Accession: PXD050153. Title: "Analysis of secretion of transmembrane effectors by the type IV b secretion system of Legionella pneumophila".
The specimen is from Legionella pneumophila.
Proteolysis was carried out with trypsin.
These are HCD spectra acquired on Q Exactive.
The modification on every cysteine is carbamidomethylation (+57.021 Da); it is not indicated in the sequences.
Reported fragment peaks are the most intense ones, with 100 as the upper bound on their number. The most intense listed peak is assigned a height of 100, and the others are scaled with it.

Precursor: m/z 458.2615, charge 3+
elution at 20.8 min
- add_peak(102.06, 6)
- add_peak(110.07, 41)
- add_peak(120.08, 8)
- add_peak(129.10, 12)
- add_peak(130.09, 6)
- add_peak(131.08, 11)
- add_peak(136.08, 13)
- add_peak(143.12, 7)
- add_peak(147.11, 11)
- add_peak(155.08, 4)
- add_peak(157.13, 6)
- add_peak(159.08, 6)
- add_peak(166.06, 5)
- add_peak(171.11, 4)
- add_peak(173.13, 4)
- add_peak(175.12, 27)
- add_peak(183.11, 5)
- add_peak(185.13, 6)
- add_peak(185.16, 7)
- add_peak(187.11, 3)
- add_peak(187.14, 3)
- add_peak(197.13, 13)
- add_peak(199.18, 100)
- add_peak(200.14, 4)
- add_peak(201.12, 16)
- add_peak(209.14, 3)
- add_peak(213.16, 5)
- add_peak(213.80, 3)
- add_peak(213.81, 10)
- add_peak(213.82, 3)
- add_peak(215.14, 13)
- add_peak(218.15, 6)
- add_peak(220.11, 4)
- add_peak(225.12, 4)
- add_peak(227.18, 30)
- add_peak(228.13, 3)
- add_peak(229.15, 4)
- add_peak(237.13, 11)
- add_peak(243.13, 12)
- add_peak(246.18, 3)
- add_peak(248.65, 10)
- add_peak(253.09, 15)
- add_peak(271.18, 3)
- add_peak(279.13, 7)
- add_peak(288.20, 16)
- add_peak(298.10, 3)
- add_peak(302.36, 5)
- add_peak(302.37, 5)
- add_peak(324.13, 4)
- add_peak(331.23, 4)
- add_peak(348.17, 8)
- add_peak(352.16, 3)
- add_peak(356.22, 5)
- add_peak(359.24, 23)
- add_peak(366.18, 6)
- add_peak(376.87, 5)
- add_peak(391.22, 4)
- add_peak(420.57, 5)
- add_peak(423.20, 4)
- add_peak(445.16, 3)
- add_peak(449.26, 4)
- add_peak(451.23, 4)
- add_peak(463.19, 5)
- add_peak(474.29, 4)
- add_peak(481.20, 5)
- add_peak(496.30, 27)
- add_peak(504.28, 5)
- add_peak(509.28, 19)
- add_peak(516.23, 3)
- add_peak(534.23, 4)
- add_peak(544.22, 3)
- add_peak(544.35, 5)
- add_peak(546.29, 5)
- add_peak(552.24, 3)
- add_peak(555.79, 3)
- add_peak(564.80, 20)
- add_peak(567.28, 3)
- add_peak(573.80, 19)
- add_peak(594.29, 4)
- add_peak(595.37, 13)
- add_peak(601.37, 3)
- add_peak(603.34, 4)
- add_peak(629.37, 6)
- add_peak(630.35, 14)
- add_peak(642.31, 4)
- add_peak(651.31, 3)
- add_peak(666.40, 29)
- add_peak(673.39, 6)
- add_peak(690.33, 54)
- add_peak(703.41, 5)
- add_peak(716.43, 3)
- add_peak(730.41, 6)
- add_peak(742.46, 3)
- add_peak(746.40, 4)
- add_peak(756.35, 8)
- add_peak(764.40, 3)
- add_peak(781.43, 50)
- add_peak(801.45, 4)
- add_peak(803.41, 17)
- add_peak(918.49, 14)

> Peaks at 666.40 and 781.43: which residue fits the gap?
The interval measures 115.03 and matches aspartate (D), residue mass 115.03.

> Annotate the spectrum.
199.18 [a2]; 781.43 [y7]; 110.07 [imm(H)]; 227.18 [b2]; 666.40 [y6]; 496.30 [y4]; 175.12 [y1]; 359.24 [y3]; 564.80 [y10-H2O^2+]; 573.80 [y10^2+]; 509.28 [y9^2+]; 288.20 [y2]; 253.09 [int HD]; 630.35 [y11^2+]; 918.49 [y8]; 215.14 [int LE-CO]; 595.37 [y5]; 243.13 [int LE]; 237.13 [int VH]; 248.65 [y4^2+]; 348.17 [int EVH-H2O]; 143.12 [int AV-CO]; 157.13 [int AI-CO]; 366.18 [int EVH]; 185.13 [int AI]; 102.06 [imm(E)]; 356.22 [b3]; 481.20 [int EVHD]; 420.57 [y11^3+]; 451.23 [y8-NH3^2+]; 423.20 [int VHDA]; 391.22 [y7^2+]; 171.11 [int AV]; 225.12 [int LE-H2O]; 324.13 [int HDA]; 352.16 [int VHD]; 271.18 [y2-NH3]; 209.14 [int VH-CO]

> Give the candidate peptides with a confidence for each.
#1 LLEVHDAVHAIR (confidence 99%)